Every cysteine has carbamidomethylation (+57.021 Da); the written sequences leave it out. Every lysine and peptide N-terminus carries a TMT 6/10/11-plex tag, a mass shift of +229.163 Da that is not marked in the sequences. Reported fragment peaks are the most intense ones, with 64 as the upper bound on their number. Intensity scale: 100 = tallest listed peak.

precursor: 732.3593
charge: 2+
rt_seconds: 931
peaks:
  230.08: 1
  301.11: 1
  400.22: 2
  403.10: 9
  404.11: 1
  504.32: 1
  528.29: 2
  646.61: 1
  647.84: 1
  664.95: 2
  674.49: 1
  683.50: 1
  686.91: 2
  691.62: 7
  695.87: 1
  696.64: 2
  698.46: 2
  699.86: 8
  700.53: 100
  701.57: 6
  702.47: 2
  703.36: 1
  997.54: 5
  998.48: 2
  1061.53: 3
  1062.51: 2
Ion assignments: y4 at 403.10 | b8 at 1061.53 | y4+i at 404.11 | b8+i at 1062.51
Proposed peptide: AVQSSPM[+15.9949]DGNGR
Probability: 90%
Other contenders: none
Chemical formula: C55[13C]4H99N18[15N]O22S
Precursor mass error: +0.2 ppm
Explained intensity: 9%
Bonds covered: 1 of 11
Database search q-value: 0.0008
Protein match: F5/8 type C domain-containing protein (PECAL_6P12200, A0A8J2X3Z6)
Position in protein: 37-48
Taxon: Pelagomonas calceolata
Order not shown by the fragments: A1-D8, G9-R12

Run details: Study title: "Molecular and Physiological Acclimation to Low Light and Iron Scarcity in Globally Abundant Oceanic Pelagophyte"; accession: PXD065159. The sample was prepared from Pelagomonas calceolata. Sample conditions: strain: CCMP1756; material: cells; medium: Aquil synthetic seawater; mixed conditions: iron replete, deplete and resupply at high and low light, day and night, plus pooled reference; fraction: 9. The peptides come from proteins digested with trypsin. The mass spectrometer used was LTQ Orbitrap Velos, with CID as the fragmentation method. MS2 resolution: low (0.5 m/z tolerance).